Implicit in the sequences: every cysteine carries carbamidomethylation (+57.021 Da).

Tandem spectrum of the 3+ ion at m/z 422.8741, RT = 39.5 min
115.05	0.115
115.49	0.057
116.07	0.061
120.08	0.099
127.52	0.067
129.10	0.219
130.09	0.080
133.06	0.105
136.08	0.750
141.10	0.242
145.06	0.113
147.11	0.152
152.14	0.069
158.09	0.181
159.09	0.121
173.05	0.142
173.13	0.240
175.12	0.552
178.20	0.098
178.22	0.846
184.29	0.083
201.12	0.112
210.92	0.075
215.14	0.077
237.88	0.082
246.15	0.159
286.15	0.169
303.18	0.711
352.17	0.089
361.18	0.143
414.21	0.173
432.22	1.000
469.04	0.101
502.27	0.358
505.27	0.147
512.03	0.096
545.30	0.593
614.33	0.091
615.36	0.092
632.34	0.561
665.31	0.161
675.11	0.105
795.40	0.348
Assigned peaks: {"115.05": "int(GG)", "136.08": "Y immonium", "145.06": "a2", "158.09": "y1-NH3", "173.05": "b2", "173.13": "int(SL-CO)", "175.12": "y1", "201.12": "int(SL)", "286.15": "y2-NH3", "303.18": "y2", "414.21": "y3-H2O", "432.22": "y3", "545.30": "y4", "614.33": "y5-H2O", "632.34": "y5", "795.40": "y6"}
Potential peptides: {"DGGK[+114.0429]YSLEQR": "99%"}
PTMs: a diglycine remnant of ubiquitin on K4
Chemical formula: C52H83N17O20
Calculated monoisotopic mass: 1265.6000 Da
Precursor mass error: +0.3 ppm
Share of listed intensity explained: 59%
Backbone bonds with an ion: 7 of 9
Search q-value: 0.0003
From protein: NCK-interacting protein with SH3 domain (NCKIPSD, Q9NZQ3)
Location: 81-90
Organism: Homo sapiens
Stretches of unproven order: D1-G2, G3-K4

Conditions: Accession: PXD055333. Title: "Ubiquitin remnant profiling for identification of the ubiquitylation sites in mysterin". The sample analysed here came from Homo sapiens. The sample: strain: HEK293T; material: cells; genotype: mysterin RING finger mutant (H4014N) overexpression; extract: K-ε-GG ubiquitin remnant peptide enrichment. Peptides were produced with trypsin as the protease. Instrument = Orbitrap Fusion Lumos; fragmentation = HCD.